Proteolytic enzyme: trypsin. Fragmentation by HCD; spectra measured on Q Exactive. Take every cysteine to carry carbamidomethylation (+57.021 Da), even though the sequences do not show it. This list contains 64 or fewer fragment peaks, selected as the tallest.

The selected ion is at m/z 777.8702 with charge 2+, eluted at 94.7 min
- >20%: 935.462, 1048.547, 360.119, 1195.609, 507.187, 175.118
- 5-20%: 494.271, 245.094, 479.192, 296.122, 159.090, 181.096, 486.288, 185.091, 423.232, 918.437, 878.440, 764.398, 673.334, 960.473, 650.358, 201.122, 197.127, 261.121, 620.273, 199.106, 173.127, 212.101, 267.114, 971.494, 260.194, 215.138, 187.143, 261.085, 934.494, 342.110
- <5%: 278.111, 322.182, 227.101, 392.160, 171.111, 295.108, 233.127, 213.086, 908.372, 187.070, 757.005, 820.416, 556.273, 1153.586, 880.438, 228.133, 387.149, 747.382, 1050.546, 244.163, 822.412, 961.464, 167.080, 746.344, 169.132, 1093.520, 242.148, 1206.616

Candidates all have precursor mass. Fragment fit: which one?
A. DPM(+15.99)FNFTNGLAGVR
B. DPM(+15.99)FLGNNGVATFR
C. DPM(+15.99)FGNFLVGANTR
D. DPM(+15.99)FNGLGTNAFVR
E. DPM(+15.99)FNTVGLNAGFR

B, which is DPM(+15.99)FLGNNGVATFR. Matched b and y ions by option: 7 for A, 14 for B, 6 for C, 8 for D and 8 for E.

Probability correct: 0.99
Annotated peaks:
171.111 → internal-LG
175.118 → y1
185.091 → a2
213.086 → b2
228.133 → internal-GVA
245.094 → internal-PM(+15.99)
267.114 → internal-M(+15.99)F-CO
295.108 → internal-M(+15.99)F
296.122 → b3-CH4SO
322.182 → y2
342.110 → b3-H2O
360.119 → b3
392.160 → internal-PM(+15.99)F
423.232 → y3
479.192 → a4
494.271 → y4
507.187 → b4
556.273 → b5-CH4SO
620.273 → b5
650.358 → y6
764.398 → y7
878.440 → y8
918.437 → y9-NH3
935.462 → y9
1048.547 → y10
1195.609 → y11